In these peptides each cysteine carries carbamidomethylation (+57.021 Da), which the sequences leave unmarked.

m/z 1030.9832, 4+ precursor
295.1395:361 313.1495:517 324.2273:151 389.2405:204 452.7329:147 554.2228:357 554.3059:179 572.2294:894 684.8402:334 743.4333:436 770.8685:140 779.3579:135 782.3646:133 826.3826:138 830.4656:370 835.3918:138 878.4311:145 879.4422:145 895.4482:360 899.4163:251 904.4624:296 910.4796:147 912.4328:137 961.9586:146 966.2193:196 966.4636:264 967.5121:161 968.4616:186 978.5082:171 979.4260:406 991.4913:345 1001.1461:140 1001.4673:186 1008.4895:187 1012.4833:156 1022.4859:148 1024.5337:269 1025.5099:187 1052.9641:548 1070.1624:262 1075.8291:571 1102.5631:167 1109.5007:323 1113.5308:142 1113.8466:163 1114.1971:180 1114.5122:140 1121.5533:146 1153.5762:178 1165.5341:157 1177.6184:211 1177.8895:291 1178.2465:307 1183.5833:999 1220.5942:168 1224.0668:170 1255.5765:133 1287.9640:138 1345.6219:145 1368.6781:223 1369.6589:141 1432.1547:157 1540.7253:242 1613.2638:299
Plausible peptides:
#1 SGDPSQPLLPQHSSLETQLFCEQGDGGTEGHSPSGILEK at M+1 | very likely
Formula: C174H271N49O65S
Matched intensity: 63%
Bonds covered: 17 of 38
From protein: Band 3 anion transport protein (SLC4A1, P02730)
Taxon: Homo sapiens
Observed mass: 4119.904 Da (M+1 peak)
Order not shown by the fragments: S1-Q6, P7-L8, P10-H12, S13-E16, T17-Q18, E22-Q23, G24-D25, G26-T28, P33-I36, L37-K39
Assigned peaks: 1183.58 y33(3+), 572.23 b6, 1075.83 y30(3+), 1052.96 y20(2+), 313.15 internal PSQ, 743.43 y7, 979.43 y19(2+), 830.47 y8, 295.14 internal PSQ-H2O, 895.45 b9, 554.22 b6-H2O, 684.84 y14(2+), 1109.50 y21(2+), 1613.26 y30(2+), 1024.53 y10, 899.42 y18(2+), 1540.73 y16, 1368.68 y14, 389.24 y3, 1008.49 b19(2+), 1153.58 y11, 1224.07 y23(2+), 1102.56 b11-H2O, 967.51 y9, 1432.15 y27(2+), 324.23 internal PLL, 879.44 b9-NH3 13C, 878.43 b9-NH3, 1113.53 y31(3+), 770.87 y16(2+), 826.38 y17-NH3(2+), 782.36 b8

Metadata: In terms of species, the sample is from Homo sapiens. Conditions of this sample: material: lung tissue; clinical group: lung adenocarcinoma tumor; method: nanoLC-MS/MS, Q Exactive Plus, data-dependent, label-free. Protein cleavage by trypsin. MS/MS fragmentation: HCD.